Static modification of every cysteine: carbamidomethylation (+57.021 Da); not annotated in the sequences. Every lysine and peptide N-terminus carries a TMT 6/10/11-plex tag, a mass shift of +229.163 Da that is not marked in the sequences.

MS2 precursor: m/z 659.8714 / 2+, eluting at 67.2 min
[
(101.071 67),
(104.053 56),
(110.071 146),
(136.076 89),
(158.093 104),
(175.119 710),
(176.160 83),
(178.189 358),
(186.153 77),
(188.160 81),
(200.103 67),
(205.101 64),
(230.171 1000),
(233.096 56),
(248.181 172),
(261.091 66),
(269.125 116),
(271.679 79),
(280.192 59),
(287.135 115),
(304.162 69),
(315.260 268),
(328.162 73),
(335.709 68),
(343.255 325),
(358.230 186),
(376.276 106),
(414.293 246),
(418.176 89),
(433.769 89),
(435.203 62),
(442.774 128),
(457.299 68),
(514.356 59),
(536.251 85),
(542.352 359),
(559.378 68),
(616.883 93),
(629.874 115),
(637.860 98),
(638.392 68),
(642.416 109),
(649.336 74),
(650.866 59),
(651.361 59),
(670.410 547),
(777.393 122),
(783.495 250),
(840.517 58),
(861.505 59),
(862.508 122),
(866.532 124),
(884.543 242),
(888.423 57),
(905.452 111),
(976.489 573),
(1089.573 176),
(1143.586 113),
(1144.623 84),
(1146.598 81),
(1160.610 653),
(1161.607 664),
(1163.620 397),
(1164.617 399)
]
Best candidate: LAQQLTMER
ID confidence: firm
Modified residues: only the fixed ones; Elemental formula: C53[13C]4H100N15[15N]O17S; Calculated mass: 1317.7278 Da; Precursor mass error: +0.4 ppm; Backbone bonds with an ion: 8 of 8; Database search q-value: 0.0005; From protein: Protein NOXP20 (FAM114A1, Q8IWE2); Position in protein: 277-285; Residues whose order the peaks leave open: none
Annotation: 175.119 is y1, 304.162 is y2, 435.203 is y3, 536.251 is y4, 649.336 is y5, 777.393 is y6, 905.452 is y7, 976.489 is y8, 343.255 is b1, 414.293 is b2, 542.352 is b3, 670.410 is b4, 783.495 is b5, 884.543 is b6, 1144.623 is b8, 158.093 is y1-NH3, 287.135 is y2-NH3, 418.176 is y3-NH3, 888.423 is y7-NH3, 866.532 is b6-H2O, 315.260 is a1, 514.356 is a3, 642.416 is a4, 650.866 is p-H2O(2+), 651.361 is p-NH3(2+), 200.103 is int(AQ), 205.101 is int(TM-CO), 233.096 is int(TM), 261.091 is int(ME), 328.162 is int(AQQ), 101.071 is imm Q, 104.053 is imm M, 230.171 is tag ion

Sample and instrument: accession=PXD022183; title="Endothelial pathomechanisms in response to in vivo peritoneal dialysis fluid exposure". Source organism: Homo sapiens. Protease for the digest: trypsin. The peptide ions were fragmented by HCD; the mass spectrometer was Q Exactive.